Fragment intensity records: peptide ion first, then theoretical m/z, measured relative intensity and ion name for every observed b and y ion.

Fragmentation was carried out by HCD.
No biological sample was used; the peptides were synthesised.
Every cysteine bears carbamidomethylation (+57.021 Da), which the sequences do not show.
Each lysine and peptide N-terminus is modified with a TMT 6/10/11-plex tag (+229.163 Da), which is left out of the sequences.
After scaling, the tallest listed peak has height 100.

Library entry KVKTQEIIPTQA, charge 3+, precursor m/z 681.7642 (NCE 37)
m/z 814.539: 19 [b8^2+] | m/z 757.997: 53 [b7^2+] | m/z 701.455: 100 [b6^2+] | m/z 686.497: 1 [b2] | m/z 636.934: 10 [b5^2+] | m/z 587.428: 3 [b1] | m/z 572.905: 2 [b4^2+] | m/z 522.381: 3 [b3^2+] | m/z 416.214: 11 [y4] | m/z 319.161: 4 [y3] |
m/z 218.114: 10 [y2]

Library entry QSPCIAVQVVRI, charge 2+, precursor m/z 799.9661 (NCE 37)
m/z 1241.703: 28 [y11] | m/z 1212.661: 5 [b9] | m/z 1154.671: 40 [y10] | m/z 1113.592: 12 [b8] | m/z 1057.619: 6 [y9] | m/z 985.534: 20 [b7] | m/z 897.588: 7 [y8] | m/z 886.465: 33 [b6] | m/z 815.428: 21 [b5] | m/z 784.504: 19 [y7] |
m/z 734.419: 20 [b11^2+] | m/z 713.467: 4 [y6] | m/z 702.344: 24 [b4] | m/z 614.398: 8 [y5] | m/z 486.340: 6 [y4] | m/z 445.261: 72 [b2] | m/z 387.271: 4 [y3] | m/z 358.229: 100 [b1] | m/z 288.203: 6 [y2]

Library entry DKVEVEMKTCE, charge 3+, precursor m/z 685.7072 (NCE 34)
m/z 1254.591: 12 [y8] | m/z 1158.677: 14 [b6] | m/z 1125.548: 19 [y7] | m/z 1026.480: 20 [y6] | m/z 930.566: 22 [b4] | m/z 897.437: 22 [y5] | m/z 855.962: 22 [y10^2+] | m/z 823.991: 11 [b8^2+] | m/z 766.397: 14 [y4] | m/z 702.455: 9 [b2] |
m/z 645.362: 20 [b7^2+] | m/z 579.842: 64 [b6^2+] | m/z 515.321: 29 [b5^2+] | m/z 465.787: 100 [b4^2+] | m/z 401.265: 21 [b3^2+] | m/z 351.731: 18 [b2^2+] | m/z 345.197: 67 [b1] | m/z 308.091: 14 [y2] | m/z 148.060: 4 [y1]